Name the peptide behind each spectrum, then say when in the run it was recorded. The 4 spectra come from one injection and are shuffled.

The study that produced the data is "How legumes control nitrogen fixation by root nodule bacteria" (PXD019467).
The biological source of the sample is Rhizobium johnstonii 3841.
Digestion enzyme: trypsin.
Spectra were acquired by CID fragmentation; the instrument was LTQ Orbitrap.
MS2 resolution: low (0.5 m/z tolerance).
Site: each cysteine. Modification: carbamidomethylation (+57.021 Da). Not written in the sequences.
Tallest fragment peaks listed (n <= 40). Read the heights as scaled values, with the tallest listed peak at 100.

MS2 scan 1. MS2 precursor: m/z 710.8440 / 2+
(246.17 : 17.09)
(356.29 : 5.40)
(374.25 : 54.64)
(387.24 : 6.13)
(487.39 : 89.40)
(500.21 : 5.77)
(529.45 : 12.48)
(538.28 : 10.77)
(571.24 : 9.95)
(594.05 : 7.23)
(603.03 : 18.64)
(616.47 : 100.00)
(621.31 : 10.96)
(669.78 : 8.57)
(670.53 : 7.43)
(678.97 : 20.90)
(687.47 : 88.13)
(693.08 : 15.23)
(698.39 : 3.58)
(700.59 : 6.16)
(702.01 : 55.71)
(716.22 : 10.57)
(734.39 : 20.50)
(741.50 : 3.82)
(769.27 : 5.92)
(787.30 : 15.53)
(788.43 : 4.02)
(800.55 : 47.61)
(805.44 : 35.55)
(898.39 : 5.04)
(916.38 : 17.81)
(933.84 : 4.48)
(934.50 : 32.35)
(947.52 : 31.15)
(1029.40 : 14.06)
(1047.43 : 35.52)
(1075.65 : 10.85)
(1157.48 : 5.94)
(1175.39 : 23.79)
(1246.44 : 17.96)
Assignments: y2 246.17; y3 374.25; y4 487.39; y5 616.47; y6 687.47; y7 800.55; y8 947.52; y9 1075.65; y9^2 538.28; y10^2 603.03; b5 621.31; b6 734.39; b7 805.44; b8 934.50; b9 1047.43; y3-18 356.29; y9-18^2 529.45; y10-18^2 594.05; b7-18 787.30; b8-18 916.38; b9-18 1029.40; b10-18 1157.48; precursor-18^2 702.01
Possible peptides:
* TDEQM[+15.9949]LAELQAR: 99%
Elution time: 31.6 minutes

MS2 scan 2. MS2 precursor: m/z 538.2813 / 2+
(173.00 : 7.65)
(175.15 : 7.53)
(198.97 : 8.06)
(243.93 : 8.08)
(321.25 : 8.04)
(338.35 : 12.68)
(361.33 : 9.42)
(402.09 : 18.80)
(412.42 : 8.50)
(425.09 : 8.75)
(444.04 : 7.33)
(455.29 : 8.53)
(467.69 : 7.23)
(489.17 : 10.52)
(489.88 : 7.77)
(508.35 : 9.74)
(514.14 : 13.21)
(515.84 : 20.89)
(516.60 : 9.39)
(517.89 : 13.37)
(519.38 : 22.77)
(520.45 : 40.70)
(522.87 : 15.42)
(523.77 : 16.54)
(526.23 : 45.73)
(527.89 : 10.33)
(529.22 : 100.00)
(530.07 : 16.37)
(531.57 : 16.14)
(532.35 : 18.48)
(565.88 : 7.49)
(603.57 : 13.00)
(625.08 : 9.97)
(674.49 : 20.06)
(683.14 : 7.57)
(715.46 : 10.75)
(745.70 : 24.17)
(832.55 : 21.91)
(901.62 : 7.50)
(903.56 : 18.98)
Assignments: y1 175.15; y2 361.33; y4 603.57; y5 674.49; y7 832.55; y8 903.56; b8 715.46; b9 901.62; b6-18 455.29; precursor-18^2 529.22
Possible peptides:
* TAASAAEIWR: 99%
Elution time: 35.0 minutes

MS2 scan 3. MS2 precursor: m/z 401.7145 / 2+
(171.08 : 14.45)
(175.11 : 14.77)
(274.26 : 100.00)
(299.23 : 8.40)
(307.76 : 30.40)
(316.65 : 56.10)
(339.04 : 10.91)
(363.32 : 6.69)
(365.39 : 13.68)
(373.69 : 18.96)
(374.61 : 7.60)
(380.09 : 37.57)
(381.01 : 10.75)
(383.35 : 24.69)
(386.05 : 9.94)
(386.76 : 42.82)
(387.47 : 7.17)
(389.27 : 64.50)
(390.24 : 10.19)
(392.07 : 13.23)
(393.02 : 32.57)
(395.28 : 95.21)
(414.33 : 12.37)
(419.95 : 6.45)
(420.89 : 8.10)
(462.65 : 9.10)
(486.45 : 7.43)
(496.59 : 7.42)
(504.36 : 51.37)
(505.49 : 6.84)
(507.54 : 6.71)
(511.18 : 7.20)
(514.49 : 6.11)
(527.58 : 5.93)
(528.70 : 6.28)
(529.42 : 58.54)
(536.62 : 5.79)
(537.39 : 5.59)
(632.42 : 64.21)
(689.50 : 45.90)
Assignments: y1 175.11; y2 274.26; y3 389.27; y4 504.36; y5 632.42; y5^2 316.65; y6 689.50; b2 171.08; b3 299.23; b4 414.33; b5 529.42; y4-18 486.45; precursor-18^2 393.02; y3 isotope 390.24; y4 isotope 505.49
Possible peptides:
* LGQDDVR: 90%
Elution time: 20.9 minutes

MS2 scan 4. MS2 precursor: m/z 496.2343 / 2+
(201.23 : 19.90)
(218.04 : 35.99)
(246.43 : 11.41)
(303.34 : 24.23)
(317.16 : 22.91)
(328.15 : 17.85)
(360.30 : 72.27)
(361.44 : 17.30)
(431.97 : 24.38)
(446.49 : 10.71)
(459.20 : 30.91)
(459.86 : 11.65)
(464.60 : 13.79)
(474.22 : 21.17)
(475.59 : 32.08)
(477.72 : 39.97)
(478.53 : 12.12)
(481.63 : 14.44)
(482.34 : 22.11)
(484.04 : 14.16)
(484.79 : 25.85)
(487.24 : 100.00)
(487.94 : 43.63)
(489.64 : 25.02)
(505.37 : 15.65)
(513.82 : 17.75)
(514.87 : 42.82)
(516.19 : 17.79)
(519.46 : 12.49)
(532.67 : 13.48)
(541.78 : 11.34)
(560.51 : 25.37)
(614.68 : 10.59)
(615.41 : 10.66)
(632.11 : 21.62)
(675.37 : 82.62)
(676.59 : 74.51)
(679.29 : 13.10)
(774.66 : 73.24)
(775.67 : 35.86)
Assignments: y2 246.43; y3 303.34; y4 360.30; y5 459.20; y6 560.51; y7 675.37; y8 774.66; b2 218.04; b3 317.16; b4 431.97; b6 632.11; precursor-18^2 487.24; y4 isotope 361.44; y8 isotope 775.67
Possible peptides:
* GCVDTVGGAR: 99%
Elution time: 21.5 minutes